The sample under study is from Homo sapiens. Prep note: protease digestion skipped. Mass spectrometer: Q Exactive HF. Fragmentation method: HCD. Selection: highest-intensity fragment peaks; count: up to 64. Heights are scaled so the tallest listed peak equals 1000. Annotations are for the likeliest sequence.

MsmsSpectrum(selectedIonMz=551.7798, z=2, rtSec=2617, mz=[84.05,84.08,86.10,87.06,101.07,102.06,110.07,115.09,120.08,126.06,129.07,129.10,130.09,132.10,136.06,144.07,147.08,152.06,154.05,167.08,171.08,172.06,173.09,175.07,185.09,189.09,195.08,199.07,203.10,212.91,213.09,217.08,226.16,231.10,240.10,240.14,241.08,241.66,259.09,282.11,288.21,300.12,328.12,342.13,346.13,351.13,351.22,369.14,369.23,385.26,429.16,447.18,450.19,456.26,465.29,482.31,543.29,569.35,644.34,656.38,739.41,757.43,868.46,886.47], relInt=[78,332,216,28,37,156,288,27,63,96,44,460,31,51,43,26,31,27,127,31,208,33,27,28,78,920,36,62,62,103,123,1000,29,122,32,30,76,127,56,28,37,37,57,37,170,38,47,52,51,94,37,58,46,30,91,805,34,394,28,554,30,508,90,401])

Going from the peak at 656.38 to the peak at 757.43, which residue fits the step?
The residue mass of threonine (T) is 101.05, which matches the gap of 101.05.

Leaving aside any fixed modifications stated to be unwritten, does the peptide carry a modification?
No, none to report.

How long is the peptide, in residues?
Residues: 10.

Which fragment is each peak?
84.05 imm. E-H2O, 86.10 imm. L/I, 102.06 imm. E, 132.10 y1+, 147.08 SS-CO internal, 167.08 SP-H2O internal, 175.07 SS internal, 185.09 SP internal, 189.09 a2+, 199.07 b2-H2O+, 203.10 ET-CO internal, 213.09 ET-H2O internal, 217.08 b2+, 231.10 ET internal, 241.08 EE-H2O internal, 259.09 EE internal, 288.21 y2+, 328.12 b3-H2O+, 346.13 b3+, 351.22 PPR internal, 385.26 y3+, 429.16 b4-H2O+, 447.18 b4+, 465.29 y4-NH3+, 482.31 y4+, 569.35 y5+, 656.38 y6+, 739.41 y7-H2O+, 757.43 y7+, 868.46 y8-H2O+, 886.47 y8+

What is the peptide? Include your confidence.
SEETSSPPRL [very strong, 99%]

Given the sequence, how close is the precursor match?
Since the calculated m/z is 551.7724, the error works out to +13.4 ppm.

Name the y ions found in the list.
y1, y2, y3, y4, y5, y6, y7 and y8.

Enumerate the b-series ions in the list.
b2, b3 and b4.

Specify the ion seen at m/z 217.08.
You are looking at b2+ at m/z 217.08, which corresponds to the first 2 residues (SE), charge 1+.